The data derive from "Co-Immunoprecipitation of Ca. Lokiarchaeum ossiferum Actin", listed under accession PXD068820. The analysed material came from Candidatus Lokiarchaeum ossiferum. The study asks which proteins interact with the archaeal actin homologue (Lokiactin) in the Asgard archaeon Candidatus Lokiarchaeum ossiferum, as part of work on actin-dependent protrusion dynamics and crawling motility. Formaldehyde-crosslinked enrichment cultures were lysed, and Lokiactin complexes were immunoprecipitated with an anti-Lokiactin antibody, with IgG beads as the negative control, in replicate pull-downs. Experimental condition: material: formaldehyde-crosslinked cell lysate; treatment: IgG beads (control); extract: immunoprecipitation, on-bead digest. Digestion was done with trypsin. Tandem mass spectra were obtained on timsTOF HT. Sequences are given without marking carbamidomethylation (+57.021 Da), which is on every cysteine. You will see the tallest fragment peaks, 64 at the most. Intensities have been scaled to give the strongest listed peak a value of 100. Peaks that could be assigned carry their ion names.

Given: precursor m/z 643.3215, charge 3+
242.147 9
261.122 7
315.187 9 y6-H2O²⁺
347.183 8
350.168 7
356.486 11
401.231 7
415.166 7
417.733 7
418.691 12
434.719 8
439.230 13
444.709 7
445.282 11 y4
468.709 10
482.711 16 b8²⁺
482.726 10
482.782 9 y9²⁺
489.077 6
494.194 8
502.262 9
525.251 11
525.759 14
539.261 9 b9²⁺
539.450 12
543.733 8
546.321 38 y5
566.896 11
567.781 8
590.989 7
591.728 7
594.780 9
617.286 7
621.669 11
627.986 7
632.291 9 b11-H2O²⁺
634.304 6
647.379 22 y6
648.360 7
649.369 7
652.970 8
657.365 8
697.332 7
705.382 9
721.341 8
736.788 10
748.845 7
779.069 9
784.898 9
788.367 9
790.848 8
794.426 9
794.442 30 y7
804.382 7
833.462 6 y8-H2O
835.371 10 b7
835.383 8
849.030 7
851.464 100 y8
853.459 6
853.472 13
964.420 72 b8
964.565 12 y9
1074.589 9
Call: MFRDGLDELGFTTIQGK, very likely, 90%
Modifications: none; Theoretical neutral mass: 1926.9509 Da; Share of listed intensity explained: 45%; Cleavages seen: 7 of 16; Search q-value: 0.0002; From protein: 8-amino-7-oxononanoate synthase (NEF87_001471, A0ABY6HP34); Residues: 324-340; Taxon: Candidatus Lokiarchaeum